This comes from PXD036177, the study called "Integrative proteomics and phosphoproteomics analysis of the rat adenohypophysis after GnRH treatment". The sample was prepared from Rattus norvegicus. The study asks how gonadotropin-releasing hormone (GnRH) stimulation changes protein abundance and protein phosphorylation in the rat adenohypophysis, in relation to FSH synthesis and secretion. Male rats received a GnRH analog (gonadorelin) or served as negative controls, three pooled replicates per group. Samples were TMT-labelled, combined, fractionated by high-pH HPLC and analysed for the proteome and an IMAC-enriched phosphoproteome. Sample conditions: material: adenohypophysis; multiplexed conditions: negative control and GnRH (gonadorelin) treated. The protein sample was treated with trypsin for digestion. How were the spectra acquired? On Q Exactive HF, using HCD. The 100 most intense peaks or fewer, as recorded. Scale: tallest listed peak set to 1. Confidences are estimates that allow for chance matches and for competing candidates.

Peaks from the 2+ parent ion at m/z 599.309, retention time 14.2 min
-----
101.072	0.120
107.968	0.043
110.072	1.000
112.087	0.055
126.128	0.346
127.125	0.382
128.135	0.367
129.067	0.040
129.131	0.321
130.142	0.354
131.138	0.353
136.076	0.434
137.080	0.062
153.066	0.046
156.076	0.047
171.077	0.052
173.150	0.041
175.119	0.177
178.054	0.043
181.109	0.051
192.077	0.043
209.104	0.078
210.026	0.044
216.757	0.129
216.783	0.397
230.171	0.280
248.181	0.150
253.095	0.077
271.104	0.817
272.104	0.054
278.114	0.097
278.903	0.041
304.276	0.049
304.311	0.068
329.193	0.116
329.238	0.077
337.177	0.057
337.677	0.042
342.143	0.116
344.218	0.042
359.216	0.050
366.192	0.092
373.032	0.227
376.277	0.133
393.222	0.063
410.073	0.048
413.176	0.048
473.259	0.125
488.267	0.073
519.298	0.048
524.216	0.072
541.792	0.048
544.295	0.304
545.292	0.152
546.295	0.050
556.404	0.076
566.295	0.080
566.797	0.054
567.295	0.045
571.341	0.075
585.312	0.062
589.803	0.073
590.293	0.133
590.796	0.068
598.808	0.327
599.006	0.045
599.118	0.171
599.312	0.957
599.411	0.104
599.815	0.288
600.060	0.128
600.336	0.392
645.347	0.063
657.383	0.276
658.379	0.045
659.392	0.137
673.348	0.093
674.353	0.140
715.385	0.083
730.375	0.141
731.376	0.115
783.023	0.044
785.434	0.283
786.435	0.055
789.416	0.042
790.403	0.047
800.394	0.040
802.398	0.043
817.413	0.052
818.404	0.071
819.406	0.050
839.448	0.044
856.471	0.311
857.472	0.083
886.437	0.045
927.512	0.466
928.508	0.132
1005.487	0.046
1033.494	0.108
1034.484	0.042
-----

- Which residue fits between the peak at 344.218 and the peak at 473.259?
  The peaks are 129.041 apart, matching glutamate (E) with residue mass 129.043.

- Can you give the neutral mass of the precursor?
  M = (m/z − 1.00728) × 2 = 1196.603 Da.

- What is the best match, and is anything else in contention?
  [TMT6plex]-NEAIQAAHD - 99%

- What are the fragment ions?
  Imm-Q (101.072); Imm-H (110.072); tag reporter (126.128); tag reporter (127.125); tag reporter (128.135); tag reporter (129.131); tag reporter (130.142); tag reporter (131.138); int. AH-CO (181.109); int. AH (209.104); cleaved tag (230.171); y2-H2O (253.095); y2 (271.104); y2 M+1 (272.104); y3 (342.143); b1 (344.218); y4 (413.176); b2 (473.259); y5-NH3 (524.216); b3 (544.295); p-H2O++ (590.293); p-H2O++ M+1 (590.796); p++ (599.312); p++ M+1 (599.815); b4 (657.383); b5 (785.434); b5 M+1 (786.435); b6-NH3 (839.448); b6 (856.471); b6 M+1 (857.472); b7 (927.512); b7 M+1 (928.508)

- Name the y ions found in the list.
  y2, y3 and y4.

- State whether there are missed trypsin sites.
  It has none.

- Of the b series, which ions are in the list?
  b1, b2, b3, b4, b5, b6 and b7.

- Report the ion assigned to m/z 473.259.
  The peak at m/z 473.259 is b2: the first 2 residues (NE), charge 1+.